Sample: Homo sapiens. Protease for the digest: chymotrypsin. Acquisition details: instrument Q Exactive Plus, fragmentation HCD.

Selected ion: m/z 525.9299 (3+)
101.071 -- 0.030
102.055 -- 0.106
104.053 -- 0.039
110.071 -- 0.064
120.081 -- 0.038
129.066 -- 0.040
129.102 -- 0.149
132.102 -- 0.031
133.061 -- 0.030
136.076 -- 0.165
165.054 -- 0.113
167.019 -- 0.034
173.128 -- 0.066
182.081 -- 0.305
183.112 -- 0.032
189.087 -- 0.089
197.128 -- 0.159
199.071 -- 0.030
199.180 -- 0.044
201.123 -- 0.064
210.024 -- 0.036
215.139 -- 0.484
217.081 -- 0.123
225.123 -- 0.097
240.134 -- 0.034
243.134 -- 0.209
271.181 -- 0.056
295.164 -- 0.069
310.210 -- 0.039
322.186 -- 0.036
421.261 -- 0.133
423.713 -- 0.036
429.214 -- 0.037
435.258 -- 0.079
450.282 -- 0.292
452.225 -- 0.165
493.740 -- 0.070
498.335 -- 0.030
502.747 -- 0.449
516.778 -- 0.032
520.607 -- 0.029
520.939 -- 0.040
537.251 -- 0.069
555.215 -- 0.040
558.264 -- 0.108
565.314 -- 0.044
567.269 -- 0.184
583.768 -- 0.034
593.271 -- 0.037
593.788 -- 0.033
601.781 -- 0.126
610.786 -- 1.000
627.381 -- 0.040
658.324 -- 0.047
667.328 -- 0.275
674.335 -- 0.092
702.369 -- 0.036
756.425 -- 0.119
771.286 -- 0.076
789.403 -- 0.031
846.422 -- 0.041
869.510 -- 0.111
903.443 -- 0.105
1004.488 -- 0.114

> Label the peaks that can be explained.
mz,ion
102.06,a_1
110.07,H immonium
120.08,F immonium
173.13,IS-CO internal
183.11,IS-H2O internal
189.09,SE-CO internal
199.07,SE-H2O internal
201.12,IS internal
215.14,a_2
217.08,SE internal
225.12,b_2-H2O
243.13,b_2
322.19,y_2
423.71,y_7++
450.28,y_3
452.23,y_8++
493.74,y_9-H2O++
502.75,y_9++
558.26,y_10-H2O++
565.31,y_4
567.27,y_10++
601.78,y_11-H2O++
610.79,y_11++
658.32,y_12-H2O++
667.33,y_12++
702.37,y_5
789.40,y_6
846.42,y_7
903.44,y_8
1004.49,y_9

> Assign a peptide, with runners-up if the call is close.
ELISETGGSHDKRF (very high)

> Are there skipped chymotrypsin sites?
1, located after L2.

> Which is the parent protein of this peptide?
Spermatid perinuclear RNA-binding protein (STRBP, Q96SI9), residues 528 to 541 (other genes whose proteins hold it: 1).

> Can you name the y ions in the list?
y2, y3, y4, y5, y6, y7, y8, y9, y10, y11 and y12.

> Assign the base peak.
Ion y_11++ is the peak at m/z 610.786: the last 11 residues (SETGGSHDKRF), charge 2+.